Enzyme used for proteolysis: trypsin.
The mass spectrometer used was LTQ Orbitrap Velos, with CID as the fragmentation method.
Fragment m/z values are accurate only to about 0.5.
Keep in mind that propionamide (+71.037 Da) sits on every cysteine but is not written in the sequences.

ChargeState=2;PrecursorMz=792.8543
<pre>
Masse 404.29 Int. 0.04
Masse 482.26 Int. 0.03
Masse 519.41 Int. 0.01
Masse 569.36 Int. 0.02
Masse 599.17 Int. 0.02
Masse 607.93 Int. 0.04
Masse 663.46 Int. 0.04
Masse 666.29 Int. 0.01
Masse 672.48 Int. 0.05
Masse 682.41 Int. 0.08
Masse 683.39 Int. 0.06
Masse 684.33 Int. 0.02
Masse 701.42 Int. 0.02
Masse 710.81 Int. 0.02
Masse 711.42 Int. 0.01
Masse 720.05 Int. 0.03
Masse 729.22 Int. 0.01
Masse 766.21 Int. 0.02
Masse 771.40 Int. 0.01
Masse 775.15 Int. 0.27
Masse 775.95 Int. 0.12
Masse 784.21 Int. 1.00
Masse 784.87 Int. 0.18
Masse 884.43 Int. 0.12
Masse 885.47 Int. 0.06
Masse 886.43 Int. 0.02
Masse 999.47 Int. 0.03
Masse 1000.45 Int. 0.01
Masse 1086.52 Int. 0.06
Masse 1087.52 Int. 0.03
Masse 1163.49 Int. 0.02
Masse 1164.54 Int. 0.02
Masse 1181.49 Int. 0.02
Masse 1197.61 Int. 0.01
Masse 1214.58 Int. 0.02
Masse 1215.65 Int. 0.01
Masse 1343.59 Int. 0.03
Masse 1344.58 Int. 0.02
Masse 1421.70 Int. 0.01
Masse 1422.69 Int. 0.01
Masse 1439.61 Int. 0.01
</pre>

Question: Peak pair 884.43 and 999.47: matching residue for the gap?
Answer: The interval measures 115.04 and matches aspartate (D), residue mass 115.03.

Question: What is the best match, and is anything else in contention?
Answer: QIEQSDSDYDKEK
Probability correct: 0.99

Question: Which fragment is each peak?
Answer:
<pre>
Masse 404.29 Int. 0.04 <y3>
Masse 482.26 Int. 0.03 <b4-NH3>
Masse 519.41 Int. 0.01 <none>
Masse 569.36 Int. 0.02 <none>
Masse 599.17 Int. 0.02 <none>
Masse 607.93 Int. 0.04 <y10++>
Masse 663.46 Int. 0.04 <y11-H2O++>
Masse 666.29 Int. 0.01 <none>
Masse 672.48 Int. 0.05 <y11++>
Masse 682.41 Int. 0.08 <y5>
Masse 683.39 Int. 0.06 <none>
Masse 684.33 Int. 0.02 <none>
Masse 701.42 Int. 0.02 <b6>
Masse 710.81 Int. 0.02 <none>
Masse 711.42 Int. 0.01 <none>
Masse 720.05 Int. 0.03 <none>
Masse 729.22 Int. 0.01 <none>
Masse 766.21 Int. 0.02 <none>
Masse 771.40 Int. 0.01 <b7-NH3>
Masse 775.15 Int. 0.27 <none>
Masse 775.95 Int. 0.12 <none>
Masse 784.21 Int. 1.00 <prec-H2O++>
Masse 784.87 Int. 0.18 <none>
Masse 884.43 Int. 0.12 <y7>
Masse 885.47 Int. 0.06 <none>
Masse 886.43 Int. 0.02 <none>
Masse 999.47 Int. 0.03 <y8>
Masse 1000.45 Int. 0.01 <y8 M+1>
Masse 1086.52 Int. 0.06 <y9>
Masse 1087.52 Int. 0.03 <y9 M+1>
Masse 1163.49 Int. 0.02 <b10-H2O>
Masse 1164.54 Int. 0.02 <none>
Masse 1181.49 Int. 0.02 <b10>
Masse 1197.61 Int. 0.01 <none>
Masse 1214.58 Int. 0.02 <none>
Masse 1215.65 Int. 0.01 <none>
Masse 1343.59 Int. 0.03 <y11>
Masse 1344.58 Int. 0.02 <y11 M+1>
Masse 1421.70 Int. 0.01 <none>
Masse 1422.69 Int. 0.01 <none>
Masse 1439.61 Int. 0.01 <none>
</pre>

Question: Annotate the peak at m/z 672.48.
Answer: The ion y11++ accounts for m/z 672.48: the last 11 residues (EQSDSDYDKEK), charge 2+.